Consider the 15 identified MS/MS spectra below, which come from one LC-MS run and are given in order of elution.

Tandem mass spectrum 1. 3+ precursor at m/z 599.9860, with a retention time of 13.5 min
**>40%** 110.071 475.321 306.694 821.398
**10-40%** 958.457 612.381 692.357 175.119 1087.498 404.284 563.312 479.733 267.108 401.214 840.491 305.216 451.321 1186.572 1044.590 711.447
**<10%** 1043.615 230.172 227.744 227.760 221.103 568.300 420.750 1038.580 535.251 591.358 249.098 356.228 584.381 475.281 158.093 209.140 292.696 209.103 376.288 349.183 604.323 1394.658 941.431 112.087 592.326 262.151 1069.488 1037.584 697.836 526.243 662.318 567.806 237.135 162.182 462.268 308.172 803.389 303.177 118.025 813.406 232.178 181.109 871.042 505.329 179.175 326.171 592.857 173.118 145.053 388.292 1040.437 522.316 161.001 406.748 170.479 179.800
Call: [+304.2071]-VAHVEHEETLSSR
P(correct): 99%
Intensity explained: 75%
Peaks accounted for: 110.071 is H immonium, 112.087 is R-NH3 immonium, 158.093 is y(1)-NH3, 175.119 is y(1), 181.109 is internal-AH-CO, 209.103 is internal-AH, 209.140 is internal-HV-CO, 237.135 is internal-HV, 249.098 is internal-EH-H2O, 262.151 is y(2), 267.108 is internal-EH, 305.216 is whole tag, 306.694 is b(3)^2, 308.172 is internal-AHV, 349.183 is y(3), 356.228 is b(4)^2, 376.288 is a(1), 404.284 is b(1), 420.750 is b(5)^2, 462.268 is y(4), 475.321 is b(2), 479.733 is y(8)^2, 535.251 is y(9)-H2O^2, 563.312 is y(5), 584.381 is a(3), 612.381 is b(3), 662.318 is y(11)^2, 692.357 is y(6), 697.836 is y(12)^2, 711.447 is b(4), 803.389 is y(7)-H2O, 821.398 is y(7), 840.491 is b(5), 941.431 is y(8)-NH3, 958.457 is y(8), 1069.488 is y(9)-H2O, 1087.498 is y(9), 1186.572 is y(10), 1394.658 is y(12)

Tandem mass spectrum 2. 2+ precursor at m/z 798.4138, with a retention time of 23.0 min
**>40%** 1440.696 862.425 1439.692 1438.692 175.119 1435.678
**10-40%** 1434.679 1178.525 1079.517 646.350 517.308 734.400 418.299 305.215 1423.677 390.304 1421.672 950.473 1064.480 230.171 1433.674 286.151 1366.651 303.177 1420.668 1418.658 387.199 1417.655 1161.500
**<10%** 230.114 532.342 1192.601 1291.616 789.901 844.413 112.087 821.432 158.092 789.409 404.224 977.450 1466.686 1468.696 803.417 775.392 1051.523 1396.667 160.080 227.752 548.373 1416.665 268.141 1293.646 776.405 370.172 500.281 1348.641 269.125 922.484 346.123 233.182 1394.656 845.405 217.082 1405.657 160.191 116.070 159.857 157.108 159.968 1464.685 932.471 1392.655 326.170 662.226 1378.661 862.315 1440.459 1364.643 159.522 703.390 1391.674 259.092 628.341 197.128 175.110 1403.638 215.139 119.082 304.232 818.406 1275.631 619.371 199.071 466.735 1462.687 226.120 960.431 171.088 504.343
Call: [+304.2071]-INSDSEELTQR
P(correct): 99%
Intensity explained: 50%
Peaks accounted for: 112.087 is R-NH3 immonium, 157.108 is y(1)-H2O, 158.092 is y(1)-NH3, 175.119 is y(1), 197.128 is internal-LT-H2O, 199.071 is internal-SE-H2O, 215.139 is internal-LT, 217.082 is internal-SE, 230.114 is internal-TQ, 259.092 is internal-EE, 286.151 is y(2)-NH3, 303.177 is y(2), 305.215 is whole tag, 346.123 is internal-SEE, 387.199 is y(3)-NH3, 390.304 is a(1), 404.224 is y(3), 418.299 is b(1), 500.281 is y(4)-NH3, 504.343 is a(2), 517.308 is y(4), 532.342 is b(2), 619.371 is b(3), 628.341 is y(5)-H2O, 646.350 is y(5), 734.400 is b(4), 775.392 is y(6), 789.409 is parent-H2O^2, 789.901 is parent-NH3^2, 803.417 is b(5)-H2O, 821.432 is b(5), 844.413 is y(7)-H2O, 845.405 is y(7)-NH3, 862.425 is y(7), 922.484 is a(6), 932.471 is b(6)-H2O, 950.473 is b(6), 960.431 is y(8)-NH3, 977.450 is y(8), 1051.523 is a(7), 1064.480 is y(9), 1079.517 is b(7), 1161.500 is y(10)-NH3, 1178.525 is y(10), 1192.601 is b(8), 1275.631 is b(9)-H2O, 1293.646 is b(9)

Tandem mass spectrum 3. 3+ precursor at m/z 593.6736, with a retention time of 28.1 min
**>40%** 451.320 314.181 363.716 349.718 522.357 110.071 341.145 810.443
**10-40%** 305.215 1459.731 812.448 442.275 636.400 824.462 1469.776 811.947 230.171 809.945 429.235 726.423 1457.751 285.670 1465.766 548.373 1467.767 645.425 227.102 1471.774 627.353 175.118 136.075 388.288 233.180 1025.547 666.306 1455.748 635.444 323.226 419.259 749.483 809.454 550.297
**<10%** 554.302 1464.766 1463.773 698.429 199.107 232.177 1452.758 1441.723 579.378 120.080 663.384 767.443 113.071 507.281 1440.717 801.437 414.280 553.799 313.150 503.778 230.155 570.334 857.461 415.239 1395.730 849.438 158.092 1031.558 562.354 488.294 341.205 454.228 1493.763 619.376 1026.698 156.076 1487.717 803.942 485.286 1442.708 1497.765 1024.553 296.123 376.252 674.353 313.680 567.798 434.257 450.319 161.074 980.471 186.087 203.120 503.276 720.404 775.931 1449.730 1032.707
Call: [+304.2071]-NMLGEREPPK[+304.2071]
P(correct): 90%
Intensity explained: 14%
Peaks accounted for: 305.215 is whole tag, 419.259 is b(1), 451.320 is y(1), 503.276 is b(6)^2, 548.373 is y(2), 550.297 is b(2), 567.798 is b(7)^2, 645.425 is y(3), 663.384 is b(3), 720.404 is b(4), 849.438 is b(5)

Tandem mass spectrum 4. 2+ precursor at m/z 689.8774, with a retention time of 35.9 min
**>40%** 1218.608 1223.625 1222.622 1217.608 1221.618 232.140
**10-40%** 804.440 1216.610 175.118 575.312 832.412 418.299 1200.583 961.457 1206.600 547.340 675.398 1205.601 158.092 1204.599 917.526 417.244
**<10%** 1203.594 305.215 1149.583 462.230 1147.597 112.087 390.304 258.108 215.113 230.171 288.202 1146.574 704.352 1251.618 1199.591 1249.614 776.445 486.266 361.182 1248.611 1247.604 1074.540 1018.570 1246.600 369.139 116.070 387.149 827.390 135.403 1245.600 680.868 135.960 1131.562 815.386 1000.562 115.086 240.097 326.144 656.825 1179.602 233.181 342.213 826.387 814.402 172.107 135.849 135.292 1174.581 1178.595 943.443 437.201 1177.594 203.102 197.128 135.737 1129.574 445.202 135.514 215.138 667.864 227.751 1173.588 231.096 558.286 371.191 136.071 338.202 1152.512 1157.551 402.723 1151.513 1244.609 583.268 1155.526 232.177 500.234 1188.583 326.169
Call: [+304.2071]-LEQELTEGR
P(correct): 99%
Intensity explained: 33%
Peaks accounted for: 112.087 is R-NH3 immonium, 158.092 is y(1)-NH3, 175.118 is y(1), 215.113 is y(2)-NH3, 232.140 is y(2), 305.215 is whole tag, 361.182 is y(3), 369.139 is internal-EQE-H2O, 371.191 is internal-QEL, 387.149 is internal-EQE, 390.304 is a(1), 418.299 is b(1), 445.202 is y(4)-NH3, 462.230 is y(4), 500.234 is internal-EQEL, 547.340 is b(2), 558.286 is y(5)-NH3, 575.312 is y(5), 675.398 is b(3), 680.868 is parent-H2O^2, 704.352 is y(6), 776.445 is a(4), 804.440 is b(4), 814.402 is y(7)-H2O, 815.386 is y(7)-NH3, 832.412 is y(7), 917.526 is b(5), 943.443 is y(8)-H2O, 961.457 is y(8), 1000.562 is b(6)-H2O, 1018.570 is b(6)

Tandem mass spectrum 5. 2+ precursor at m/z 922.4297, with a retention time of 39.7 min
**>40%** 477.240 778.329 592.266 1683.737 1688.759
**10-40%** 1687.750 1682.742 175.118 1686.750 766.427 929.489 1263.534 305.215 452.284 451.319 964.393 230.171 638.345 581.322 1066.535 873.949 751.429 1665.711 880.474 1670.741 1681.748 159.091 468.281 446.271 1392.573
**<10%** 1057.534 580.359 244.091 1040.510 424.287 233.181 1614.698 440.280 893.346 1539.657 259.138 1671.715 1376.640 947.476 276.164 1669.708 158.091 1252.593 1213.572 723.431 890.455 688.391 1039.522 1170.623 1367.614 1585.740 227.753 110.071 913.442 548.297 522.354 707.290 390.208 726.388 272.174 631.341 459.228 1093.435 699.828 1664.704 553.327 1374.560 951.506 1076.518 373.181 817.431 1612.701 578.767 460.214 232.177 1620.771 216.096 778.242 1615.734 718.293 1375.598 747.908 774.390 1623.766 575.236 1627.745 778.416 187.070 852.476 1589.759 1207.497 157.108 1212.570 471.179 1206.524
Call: [+304.2071]-FEGLEADADDSNTR
P(correct): 90%
Intensity explained: 47%
Peaks accounted for: 157.108 is y(1)-H2O, 158.091 is y(1)-NH3, 175.118 is y(1), 187.070 is internal-EG, 216.096 is internal-NT, 259.138 is y(2)-NH3, 276.164 is y(2), 305.215 is whole tag, 373.181 is y(3)-NH3, 390.208 is y(3), 424.287 is a(1), 452.284 is b(1), 459.228 is y(4)-H2O, 460.214 is y(4)-NH3, 477.240 is y(4), 553.327 is a(2), 575.236 is y(5)-NH3, 581.322 is b(2), 592.266 is y(5), 638.345 is b(3), 707.290 is y(6), 723.431 is a(4), 751.429 is b(4), 778.329 is y(7), 852.476 is a(5), 880.474 is b(5), 893.346 is y(8), 951.506 is b(6), 964.393 is y(9), 1066.535 is b(7), 1093.435 is y(10), 1206.524 is y(11), 1252.593 is b(9), 1263.534 is y(12), 1367.614 is b(10), 1374.560 is y(13)-H2O, 1392.573 is y(13)

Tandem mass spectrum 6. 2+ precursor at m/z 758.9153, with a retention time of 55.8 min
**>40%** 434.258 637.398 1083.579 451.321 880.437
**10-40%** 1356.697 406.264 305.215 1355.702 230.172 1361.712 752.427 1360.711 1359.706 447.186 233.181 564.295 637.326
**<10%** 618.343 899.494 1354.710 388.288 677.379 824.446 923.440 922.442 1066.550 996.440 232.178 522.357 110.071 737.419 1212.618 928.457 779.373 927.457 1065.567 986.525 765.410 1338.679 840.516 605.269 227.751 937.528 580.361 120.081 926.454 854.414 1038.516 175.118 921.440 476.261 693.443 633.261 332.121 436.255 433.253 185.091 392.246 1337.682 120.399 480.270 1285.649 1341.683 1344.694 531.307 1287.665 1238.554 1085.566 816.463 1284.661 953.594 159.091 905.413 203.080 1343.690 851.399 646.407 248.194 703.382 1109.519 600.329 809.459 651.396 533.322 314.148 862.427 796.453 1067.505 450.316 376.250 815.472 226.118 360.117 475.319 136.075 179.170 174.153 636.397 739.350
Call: [+304.2071]-EPSFDWK[+304.2071]
P(correct): 99%
Intensity explained: 53%
Peaks accounted for: 120.081 is F immonium, 159.091 is W immonium, 185.091 is internal-PS, 305.215 is whole tag, 406.264 is a(1), 434.258 is b(1), 447.186 is internal-PSFD, 451.321 is y(1), 531.307 is b(2), 600.329 is b(3)-H2O, 618.343 is b(3), 637.398 is y(2), 737.419 is a(4), 752.427 is y(3), 765.410 is b(4), 862.427 is b(5)-H2O, 880.437 is b(5), 899.494 is y(4), 986.525 is y(5), 1065.567 is y(6)-H2O, 1066.550 is y(6)-NH3, 1083.579 is y(6)

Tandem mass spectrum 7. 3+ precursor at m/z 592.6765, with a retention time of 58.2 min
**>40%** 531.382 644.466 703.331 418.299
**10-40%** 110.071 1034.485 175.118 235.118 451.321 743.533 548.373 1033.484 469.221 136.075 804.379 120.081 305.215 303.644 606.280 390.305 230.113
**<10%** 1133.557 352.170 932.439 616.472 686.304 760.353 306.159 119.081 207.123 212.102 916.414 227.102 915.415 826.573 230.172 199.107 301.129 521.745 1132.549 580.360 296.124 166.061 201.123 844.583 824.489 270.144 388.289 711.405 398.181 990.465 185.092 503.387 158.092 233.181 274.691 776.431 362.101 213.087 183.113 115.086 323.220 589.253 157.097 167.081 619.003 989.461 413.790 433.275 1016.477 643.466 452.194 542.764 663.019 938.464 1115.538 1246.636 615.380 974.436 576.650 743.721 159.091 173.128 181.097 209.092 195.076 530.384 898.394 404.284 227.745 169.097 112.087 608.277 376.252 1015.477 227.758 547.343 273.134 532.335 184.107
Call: [+304.2071]-ILIVTQTPHYMR
P(correct): 99%
Intensity explained: 71%
Peaks accounted for: 110.071 is H immonium, 112.087 is R-NH3 immonium, 136.075 is Y immonium, 158.092 is y(1)-NH3, 173.128 is internal-VT-CO, 175.118 is y(1), 181.097 is internal-TP-H2O, 183.113 is internal-VT-H2O, 199.107 is internal-TP, 201.123 is internal-VT, 207.123 is internal-PH-CO, 212.102 is internal-TQ-H2O, 230.113 is internal-TQ, 235.118 is internal-PH, 273.134 is internal-HY-CO, 301.129 is internal-HY, 303.644 is y(4)^2, 305.215 is whole tag, 306.159 is y(2), 352.170 is y(5)^2, 390.305 is a(1), 398.181 is internal-PHY, 418.299 is b(1), 452.194 is y(3)-NH3, 469.221 is y(3), 503.387 is a(2), 531.382 is b(2), 589.253 is y(4)-NH3, 606.280 is y(4), 616.472 is a(3), 644.466 is b(3), 686.304 is y(5)-NH3, 703.331 is y(5), 743.533 is b(4), 804.379 is y(6), 826.573 is b(5)-H2O, 844.583 is b(5), 915.415 is y(7)-NH3, 916.414 is y(7)-NH3 isotope, 932.439 is y(7), 1015.477 is y(8)-H2O, 1033.484 is y(8), 1132.549 is y(9)

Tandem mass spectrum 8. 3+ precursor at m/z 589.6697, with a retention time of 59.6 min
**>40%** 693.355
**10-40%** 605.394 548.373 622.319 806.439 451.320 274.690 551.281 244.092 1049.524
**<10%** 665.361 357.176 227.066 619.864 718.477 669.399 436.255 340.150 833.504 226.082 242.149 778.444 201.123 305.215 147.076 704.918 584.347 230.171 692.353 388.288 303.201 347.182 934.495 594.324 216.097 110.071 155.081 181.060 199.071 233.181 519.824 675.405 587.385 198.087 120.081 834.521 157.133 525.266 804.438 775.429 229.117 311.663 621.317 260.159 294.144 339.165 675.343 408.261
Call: [+304.2071]-MDAAIQDLGPK[+304.2071]
P(correct): 99%
Intensity explained: 83%
Peaks accounted for: 155.081 is internal-GP, 201.123 is internal-DL-CO, 216.097 is internal-QD-CO, 229.117 is internal-DL, 242.149 is internal-IQ, 244.092 is internal-QD, 274.690 is y(2)^2, 303.201 is y(3)^2, 305.215 is whole tag, 357.176 is internal-IQD, 408.261 is a(1), 436.255 is b(1), 451.320 is y(1), 548.373 is y(2), 551.281 is b(2), 587.385 is y(3)-H2O, 594.324 is a(3), 605.394 is y(3), 622.319 is b(3), 665.361 is a(4), 675.343 is b(4)-H2O, 693.355 is b(4), 718.477 is y(4), 778.444 is a(5), 806.439 is b(5), 833.504 is y(5), 934.495 is b(6), 1049.524 is b(7)

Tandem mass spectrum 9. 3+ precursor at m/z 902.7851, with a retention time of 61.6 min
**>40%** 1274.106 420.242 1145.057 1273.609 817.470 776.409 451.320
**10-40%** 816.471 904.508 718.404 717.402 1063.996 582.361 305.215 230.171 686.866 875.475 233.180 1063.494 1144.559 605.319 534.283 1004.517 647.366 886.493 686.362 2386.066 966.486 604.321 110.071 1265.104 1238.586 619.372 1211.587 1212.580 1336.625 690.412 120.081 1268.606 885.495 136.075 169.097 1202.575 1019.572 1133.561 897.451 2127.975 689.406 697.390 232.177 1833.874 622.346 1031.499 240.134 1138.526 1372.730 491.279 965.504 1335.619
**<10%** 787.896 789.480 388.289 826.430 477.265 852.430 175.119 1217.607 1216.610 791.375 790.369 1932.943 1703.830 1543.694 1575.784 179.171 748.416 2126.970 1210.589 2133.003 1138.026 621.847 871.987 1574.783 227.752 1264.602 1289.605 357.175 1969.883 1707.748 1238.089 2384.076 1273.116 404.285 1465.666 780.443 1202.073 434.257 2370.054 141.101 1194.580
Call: [+304.2071]-DGGIEVEESDEFIREDMK[+304.2071]
P(correct): 99%
Intensity explained: 29%
Peaks accounted for: 120.081 is F immonium, 305.215 is whole tag, 357.175 is internal-GGIE, 420.242 is b(1), 451.320 is y(1), 477.265 is b(2), 534.283 is b(3), 582.361 is y(2), 619.372 is a(4), 621.847 is y(7)^2, 647.366 is b(4), 686.362 is y(8)^2, 686.866 is y(8)^2 isotope, 697.390 is y(3), 748.416 is a(5), 776.409 is b(5), 826.430 is y(4), 875.475 is b(6), 965.504 is y(5)-NH3, 1004.517 is b(7), 1133.561 is b(8), 1202.575 is b(9)-H2O, 1335.619 is b(10), 1336.625 is b(10) isotope

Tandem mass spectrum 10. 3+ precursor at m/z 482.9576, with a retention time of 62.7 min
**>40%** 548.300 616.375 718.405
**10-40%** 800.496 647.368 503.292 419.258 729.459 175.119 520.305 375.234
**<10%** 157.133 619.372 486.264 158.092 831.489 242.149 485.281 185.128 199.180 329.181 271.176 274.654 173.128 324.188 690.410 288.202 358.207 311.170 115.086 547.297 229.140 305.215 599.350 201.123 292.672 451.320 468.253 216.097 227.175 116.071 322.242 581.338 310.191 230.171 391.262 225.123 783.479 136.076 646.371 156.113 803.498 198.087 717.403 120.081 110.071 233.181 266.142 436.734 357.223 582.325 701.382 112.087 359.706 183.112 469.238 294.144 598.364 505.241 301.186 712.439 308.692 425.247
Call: [+304.2071]-NEVAILQSLR
P(correct): 99%
Intensity explained: 90%
Peaks accounted for: 112.087 is R-NH3 immonium, 157.133 is internal-AI-CO, 158.092 is y(1)-NH3, 173.128 is internal-SL-CO, 175.119 is y(1), 183.112 is internal-SL-H2O, 185.128 is internal-AI, 198.087 is internal-QS-H2O, 199.180 is internal-IL-CO, 201.123 is internal-SL, 216.097 is internal-QS, 227.175 is internal-IL, 242.149 is internal-LQ, 271.176 is y(2)-NH3, 288.202 is y(2), 305.215 is whole tag, 308.692 is y(5)^2, 311.170 is internal-LQS-H2O, 329.181 is internal-LQS, 357.223 is y(3)-H2O, 358.207 is y(3)-NH3, 375.234 is y(3), 391.262 is a(1), 419.258 is b(1), 485.281 is y(4)-H2O, 486.264 is y(4)-NH3, 503.292 is y(4), 520.305 is a(2), 548.300 is b(2), 598.364 is y(5)-H2O, 599.350 is y(5)-NH3, 616.375 is y(5), 619.372 is a(3), 647.368 is b(3), 690.410 is a(4), 701.382 is b(4)-NH3, 712.439 is y(6)-NH3, 718.405 is b(4), 729.459 is y(6), 800.496 is y(7), 803.498 is a(5), 831.489 is b(5)

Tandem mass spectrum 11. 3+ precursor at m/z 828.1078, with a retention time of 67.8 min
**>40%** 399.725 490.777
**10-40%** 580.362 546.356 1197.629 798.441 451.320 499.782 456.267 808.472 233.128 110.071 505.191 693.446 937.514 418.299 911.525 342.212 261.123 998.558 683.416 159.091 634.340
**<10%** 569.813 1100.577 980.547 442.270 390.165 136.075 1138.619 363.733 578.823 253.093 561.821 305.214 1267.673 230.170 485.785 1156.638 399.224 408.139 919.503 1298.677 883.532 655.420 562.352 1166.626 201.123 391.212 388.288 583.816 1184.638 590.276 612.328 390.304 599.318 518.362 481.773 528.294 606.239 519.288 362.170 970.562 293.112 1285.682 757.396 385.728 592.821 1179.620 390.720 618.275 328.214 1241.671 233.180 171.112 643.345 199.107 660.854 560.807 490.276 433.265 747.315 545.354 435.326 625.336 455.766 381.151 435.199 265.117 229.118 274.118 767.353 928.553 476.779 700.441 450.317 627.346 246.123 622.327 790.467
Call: [+304.2071]-LQHDLSWTPYEDIEK[+304.2071]
P(correct): 99%
Intensity explained: 86%
Peaks accounted for: 110.071 is H immonium, 136.075 is Y immonium, 159.091 is W immonium, 171.112 is internal-TP-CO, 199.107 is internal-TP, 201.123 is internal-LS, 229.118 is internal-DL, 233.128 is internal-PY-CO, 246.123 is internal-SW-CO, 253.093 is internal-HD, 261.123 is internal-PY, 265.117 is internal-YE-CO, 274.118 is internal-SW, 293.112 is internal-YE, 305.214 is whole tag, 342.212 is b(3)^2, 362.170 is internal-TPY, 381.151 is internal-QHD, 390.165 is internal-PYE, 390.304 is a(1), 390.720 is b(4)-H2O^2, 391.212 is b(4)-NH3^2, 399.725 is b(4)^2, 408.139 is internal-YED, 418.299 is b(1), 451.320 is y(1), 456.267 is b(5)^2, 490.777 is b(6)-H2O^2, 499.782 is b(6)^2, 505.191 is internal-PYED, 518.362 is a(2), 546.356 is b(2), 562.352 is y(2)-H2O, 580.362 is y(2), 583.816 is b(7)-H2O^2, 592.821 is b(7)^2, 599.318 is y(7)^2, 618.275 is internal-PYEDI, 634.340 is b(8)-H2O^2, 643.345 is b(8)^2, 655.420 is a(3), 683.416 is b(3), 693.446 is y(3), 747.315 is internal-PYEDIE, 790.467 is y(4)-H2O, 798.441 is b(4), 808.472 is y(4), 883.532 is a(5), 911.525 is b(5), 919.503 is y(5)-H2O, 937.514 is y(5), 970.562 is a(6), 980.547 is b(6)-H2O, 998.558 is b(6), 1100.577 is y(6), 1156.638 is a(7), 1166.626 is b(7)-H2O, 1179.620 is y(7)-H2O, 1184.638 is b(7), 1197.629 is y(7), 1267.673 is b(8)-H2O, 1285.682 is b(8), 1298.677 is y(8)

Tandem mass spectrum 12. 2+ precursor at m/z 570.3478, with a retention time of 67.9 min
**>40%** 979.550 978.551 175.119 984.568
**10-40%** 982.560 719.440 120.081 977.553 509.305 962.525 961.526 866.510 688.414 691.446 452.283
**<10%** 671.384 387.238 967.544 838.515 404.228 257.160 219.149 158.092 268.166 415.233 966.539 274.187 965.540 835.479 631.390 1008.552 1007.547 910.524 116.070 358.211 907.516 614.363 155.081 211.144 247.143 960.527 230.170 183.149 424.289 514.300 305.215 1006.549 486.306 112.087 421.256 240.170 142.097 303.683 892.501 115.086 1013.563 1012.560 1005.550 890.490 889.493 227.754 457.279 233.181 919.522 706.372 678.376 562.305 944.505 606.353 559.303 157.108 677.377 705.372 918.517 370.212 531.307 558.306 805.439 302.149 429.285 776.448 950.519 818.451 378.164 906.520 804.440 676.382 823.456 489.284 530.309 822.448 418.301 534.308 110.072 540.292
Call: [+304.2071]-FGPLFVR
P(correct): 99%
Intensity explained: 36%
Peaks accounted for: 112.087 is R-NH3 immonium, 120.081 is F immonium, 157.108 is y(1)-H2O, 158.092 is y(1)-NH3, 175.119 is y(1), 257.160 is y(2)-NH3, 268.166 is internal-GPL, 274.187 is y(2), 305.215 is whole tag, 358.211 is internal-PLF, 404.228 is y(3)-NH3, 415.233 is internal-GPLF, 421.256 is y(3), 424.289 is a(1), 452.283 is b(1), 457.279 is internal-PLFV, 509.305 is b(2), 606.353 is b(3), 614.363 is y(5)-NH3, 631.390 is y(5), 671.384 is y(6)-NH3, 688.414 is y(6), 691.446 is a(4), 719.440 is b(4), 838.515 is a(5), 866.510 is b(5)

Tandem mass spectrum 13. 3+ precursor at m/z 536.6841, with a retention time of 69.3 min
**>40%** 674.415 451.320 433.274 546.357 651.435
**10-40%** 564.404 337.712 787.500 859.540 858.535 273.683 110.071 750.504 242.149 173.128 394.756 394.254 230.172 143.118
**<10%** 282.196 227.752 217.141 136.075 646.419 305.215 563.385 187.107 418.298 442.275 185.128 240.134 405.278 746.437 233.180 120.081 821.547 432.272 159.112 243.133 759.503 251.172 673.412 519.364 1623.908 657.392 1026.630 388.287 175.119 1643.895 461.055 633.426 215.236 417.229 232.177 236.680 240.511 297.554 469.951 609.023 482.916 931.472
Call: [+304.2071]-QLQLAVSLK[+304.2071]
P(correct): 99%
Intensity explained: 68%
Peaks accounted for: 159.112 is internal-VS-CO, 185.128 is internal-LA, 187.107 is internal-VS, 242.149 is internal-LQ, 305.215 is whole tag, 405.278 is a(1), 433.274 is b(1), 451.320 is y(1), 546.357 is b(2), 564.404 is y(2), 633.426 is y(3)-H2O, 646.419 is a(3), 651.435 is y(3), 657.392 is b(3)-NH3, 674.415 is b(3), 750.504 is y(4), 759.503 is a(4), 787.500 is b(4), 821.547 is y(5), 858.535 is b(5), 1026.630 is b(7)-H2O

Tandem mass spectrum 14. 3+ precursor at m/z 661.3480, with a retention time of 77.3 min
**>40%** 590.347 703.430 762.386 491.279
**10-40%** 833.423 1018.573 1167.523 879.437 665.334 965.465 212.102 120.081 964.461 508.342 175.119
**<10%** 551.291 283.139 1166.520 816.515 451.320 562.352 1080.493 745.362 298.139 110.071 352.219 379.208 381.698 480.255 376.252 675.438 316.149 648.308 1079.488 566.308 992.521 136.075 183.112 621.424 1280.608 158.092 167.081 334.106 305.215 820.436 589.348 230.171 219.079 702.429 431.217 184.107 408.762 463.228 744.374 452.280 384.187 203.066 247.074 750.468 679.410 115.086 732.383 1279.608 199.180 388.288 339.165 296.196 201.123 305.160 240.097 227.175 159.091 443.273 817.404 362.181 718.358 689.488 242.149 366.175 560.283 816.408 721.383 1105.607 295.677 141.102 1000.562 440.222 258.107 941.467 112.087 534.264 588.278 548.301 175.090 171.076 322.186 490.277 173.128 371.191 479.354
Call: [+304.2071]-ADVILSDMAPNATGFR
P(correct): 99%
Intensity explained: 78%
Peaks accounted for: 112.087 is R-NH3 immonium, 120.081 is F immonium, 158.092 is y(1)-NH3, 173.128 is internal-LS-CO, 175.119 is y(1), 183.112 is internal-LS-H2O, 184.107 is internal-PN-CO, 199.180 is internal-IL-CO, 201.123 is internal-LS, 203.066 is internal-SD, 212.102 is internal-PN, 219.079 is internal-DM-CO, 227.175 is internal-IL, 247.074 is internal-DM, 283.139 is internal-APN, 298.139 is internal-LSD-H2O, 305.160 is y(2)-NH3, 305.215 is whole tag, 316.149 is internal-LSD, 322.186 is y(2), 334.106 is internal-SDM, 362.181 is y(3)-NH3, 376.252 is b(1), 379.208 is y(3), 381.698 is y(7)^2, 384.187 is internal-PNAT, 463.228 is y(4)-NH3, 480.255 is y(4), 491.279 is b(2), 534.264 is y(5)-NH3, 551.291 is y(5), 562.352 is a(3), 588.278 is internal-PNATGF, 590.347 is b(3), 648.308 is y(6)-NH3, 665.334 is y(6), 675.438 is a(4), 703.430 is b(4), 744.374 is y(7)-H2O, 745.362 is y(7)-NH3, 762.386 is y(7), 816.408 is y(8)-NH3, 816.515 is b(5), 833.423 is y(8), 964.461 is y(9), 965.465 is y(9) isotope, 1000.562 is b(7)-H2O, 1018.573 is b(7), 1079.488 is y(10), 1166.520 is y(11), 1279.608 is y(12)

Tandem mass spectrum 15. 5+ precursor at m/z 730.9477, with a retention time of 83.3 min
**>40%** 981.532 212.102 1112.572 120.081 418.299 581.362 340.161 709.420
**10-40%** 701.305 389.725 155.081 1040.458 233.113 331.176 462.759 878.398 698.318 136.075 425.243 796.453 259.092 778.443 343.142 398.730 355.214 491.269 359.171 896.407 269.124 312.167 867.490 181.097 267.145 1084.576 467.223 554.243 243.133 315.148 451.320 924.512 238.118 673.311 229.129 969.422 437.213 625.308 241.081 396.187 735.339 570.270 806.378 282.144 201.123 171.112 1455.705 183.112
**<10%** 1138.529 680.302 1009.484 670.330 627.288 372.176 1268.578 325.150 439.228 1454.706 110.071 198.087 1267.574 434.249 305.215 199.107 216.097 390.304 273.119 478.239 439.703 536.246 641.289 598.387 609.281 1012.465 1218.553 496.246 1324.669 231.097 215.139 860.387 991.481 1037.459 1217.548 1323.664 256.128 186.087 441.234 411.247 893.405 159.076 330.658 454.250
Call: [+304.2071]-LYQSAGGMPGGMPGGFPGGGAPPSGGASSGPTIEEVD
P(correct): 90%
Intensity explained: 51%
Peaks accounted for: 120.081 is F immonium, 136.075 is Y immonium, 186.087 is internal-AGG, 198.087 is internal-SAG-H2O, 212.102 is internal-PGG, 216.097 is internal-SAG, 233.113 is y(2), 238.118 is internal-GPT-H2O, 256.128 is internal-GPT, 269.124 is internal-PGGG, 273.119 is internal-SAGG, 282.144 is internal-PPS, 305.215 is whole tag, 340.161 is internal-PGGGA, 343.142 is internal-GGMP, 359.171 is internal-PGGF, 372.176 is internal-IEE, 390.304 is a(1), 396.187 is internal-PPSGG, 418.299 is b(1), 437.213 is internal-PGGGAP, 441.234 is internal-PTIE, 467.223 is internal-PPSGGA, 581.362 is b(2), 709.420 is b(3), 778.443 is b(4)-H2O, 796.453 is b(4), 867.490 is b(5), 924.512 is b(6), 981.532 is b(7), 1084.576 is a(8), 1112.572 is b(8), 1218.553 is y(13), 1323.664 is b(11), 1324.669 is b(11) isotope, 1454.706 is b(12), 1455.705 is b(12) isotope

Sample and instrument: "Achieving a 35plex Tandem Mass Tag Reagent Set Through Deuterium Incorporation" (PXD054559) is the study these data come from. Source organism: Homo sapiens. Experimental condition: material: cells. Cleaved with trypsin. The experiment used HCD for fragmentation.